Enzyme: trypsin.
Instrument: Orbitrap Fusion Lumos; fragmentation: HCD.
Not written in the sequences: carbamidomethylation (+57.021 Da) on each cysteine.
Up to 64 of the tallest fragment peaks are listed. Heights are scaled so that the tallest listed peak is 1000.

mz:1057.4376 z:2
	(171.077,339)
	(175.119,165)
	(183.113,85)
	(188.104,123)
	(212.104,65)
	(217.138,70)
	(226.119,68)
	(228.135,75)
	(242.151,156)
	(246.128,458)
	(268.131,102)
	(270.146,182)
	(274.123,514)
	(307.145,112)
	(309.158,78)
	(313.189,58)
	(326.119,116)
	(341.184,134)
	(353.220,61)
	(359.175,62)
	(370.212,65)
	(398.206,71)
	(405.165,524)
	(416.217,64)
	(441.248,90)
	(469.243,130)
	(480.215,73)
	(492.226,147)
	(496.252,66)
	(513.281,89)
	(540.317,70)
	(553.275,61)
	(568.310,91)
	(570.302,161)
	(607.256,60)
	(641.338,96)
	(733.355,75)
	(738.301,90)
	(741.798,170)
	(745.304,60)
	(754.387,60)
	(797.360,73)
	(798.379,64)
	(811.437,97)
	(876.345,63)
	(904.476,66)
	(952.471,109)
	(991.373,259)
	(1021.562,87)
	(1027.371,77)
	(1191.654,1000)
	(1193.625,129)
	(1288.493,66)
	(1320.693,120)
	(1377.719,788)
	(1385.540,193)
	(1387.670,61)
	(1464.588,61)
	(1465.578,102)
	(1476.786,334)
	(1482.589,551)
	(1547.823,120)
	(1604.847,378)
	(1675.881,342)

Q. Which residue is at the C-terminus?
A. It is lysine (K).

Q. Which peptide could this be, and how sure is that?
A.
- CLMLNPPNFCEMDGQCK: very high, 99%

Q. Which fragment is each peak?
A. 246.128 a2 | 274.123 b2 | 307.145 y2 | 309.158 int NPP | 359.175 int MLN | 405.165 b3 | 492.226 y4 | 607.256 y5 | 738.301 y6 | 741.798 y12^2+ | 745.304 int PPNFCE | 1027.371 y8 | 1288.493 y10 | 1385.540 y11 | 1464.588 y12-H2O | 1465.578 y12-NH3 | 1482.589 y12

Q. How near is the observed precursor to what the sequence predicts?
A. Calculated m/z: 1057.4352; error: +2.2 ppm.

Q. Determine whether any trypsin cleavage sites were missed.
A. No, none.

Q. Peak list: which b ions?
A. b2 and b3.